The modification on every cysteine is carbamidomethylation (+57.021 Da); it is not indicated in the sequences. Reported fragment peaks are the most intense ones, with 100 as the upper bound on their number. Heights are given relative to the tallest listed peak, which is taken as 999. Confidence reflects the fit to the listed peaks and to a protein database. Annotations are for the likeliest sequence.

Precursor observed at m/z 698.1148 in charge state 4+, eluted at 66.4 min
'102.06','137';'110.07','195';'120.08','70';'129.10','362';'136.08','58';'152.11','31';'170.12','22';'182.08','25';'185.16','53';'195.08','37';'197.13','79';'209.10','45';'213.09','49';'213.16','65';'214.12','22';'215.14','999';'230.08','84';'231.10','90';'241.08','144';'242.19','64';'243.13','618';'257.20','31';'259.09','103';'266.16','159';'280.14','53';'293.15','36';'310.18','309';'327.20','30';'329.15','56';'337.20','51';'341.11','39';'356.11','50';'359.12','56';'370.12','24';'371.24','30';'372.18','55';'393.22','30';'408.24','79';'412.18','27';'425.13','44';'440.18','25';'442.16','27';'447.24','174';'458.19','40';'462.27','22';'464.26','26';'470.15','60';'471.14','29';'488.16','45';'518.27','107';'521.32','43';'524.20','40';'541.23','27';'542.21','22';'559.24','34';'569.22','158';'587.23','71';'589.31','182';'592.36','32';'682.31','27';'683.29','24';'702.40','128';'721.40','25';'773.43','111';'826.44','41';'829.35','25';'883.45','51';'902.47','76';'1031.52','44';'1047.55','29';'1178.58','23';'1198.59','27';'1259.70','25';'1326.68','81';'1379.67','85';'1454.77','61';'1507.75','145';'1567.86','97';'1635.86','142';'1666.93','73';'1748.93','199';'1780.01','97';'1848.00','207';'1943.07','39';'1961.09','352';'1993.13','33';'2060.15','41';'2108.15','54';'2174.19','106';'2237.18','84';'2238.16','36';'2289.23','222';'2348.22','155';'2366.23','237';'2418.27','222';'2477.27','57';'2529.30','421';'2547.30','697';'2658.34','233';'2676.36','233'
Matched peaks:
imm(E) 102.06
imm(H) 110.07
imm(F) 120.08
imm(Y) 136.08
y1 182.08
internal VL-CO 185.16
internal AH 209.10
internal VL 213.16
internal NV 214.12
a2 215.14
internal DN 230.08
internal EE-CO 231.10
internal EE-H2O 241.08
internal LK 242.19
b2 243.13
internal KK 257.20
internal EE 259.09
internal HK 266.16
internal AAH 280.14
y2-NH3 293.15
y2 310.18
internal NVL 327.20
internal DNV 329.15
internal AHK 337.20
internal EDN-H2O 341.11
internal EDN 359.12
b3 372.18
internal LAAH 393.22
internal AAHK 408.24
y3 447.24
internal EDNV 458.19
internal EEDN 488.16
y4 518.27
y5 589.31
y6 702.40
y7 773.43
b7 829.35
y8 902.47
y9 1031.52
y10 1178.58
y12 1379.67
y13 1507.75
y14 1635.86
y15 1748.93
y16 1848.00
y17-H2O 1943.07
y17 1961.09
y18 2060.15
y19 2174.19
y20 2289.23
y21 2418.27
y22-H2O 2529.30
y22 2547.30
y23-H2O 2658.34
y23 2676.36
Candidate sequences:
  LEEEDNVLVLKKSNFEEALAAHKY: confident
Molecular formula: C125H197N31O41 | Theoretical neutral mass: 2788.4283 Da | Bonds covered: 22 of 23 | Protein: Protein disulfide-isomerase (P4hb, P09103) | Residues whose order the peaks leave open: S13-N14

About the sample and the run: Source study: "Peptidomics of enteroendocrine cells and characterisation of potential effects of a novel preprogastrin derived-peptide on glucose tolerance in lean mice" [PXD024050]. The biological source of the sample is Mus musculus. The samples were not digested with a protease. Acquisition instrument: Q Exactive.